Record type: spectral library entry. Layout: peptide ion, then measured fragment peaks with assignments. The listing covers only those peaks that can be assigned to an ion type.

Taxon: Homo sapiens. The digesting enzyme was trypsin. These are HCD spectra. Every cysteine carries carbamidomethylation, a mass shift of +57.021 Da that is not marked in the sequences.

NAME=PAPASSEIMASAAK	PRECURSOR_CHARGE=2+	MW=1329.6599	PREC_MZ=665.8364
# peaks
peak 141.102 95 a2 | peak 169.097 193 b2
peak 256.130 12 int(PAS) | peak 266.148 11 b3
peak 337.186 40 b4 | peak 572.785 48 y12-H2O 2+
peak 581.791 999 y12 2+ | peak 617.314 90 y13 2+
peak 691.381 38 y7 | peak 820.427 12 y8
peak 907.458 15 y9 | peak 994.487 100 y10
peak 1065.522 40 y11 | peak 1162.573 155 y12
$$$$
How sure: firm, 99%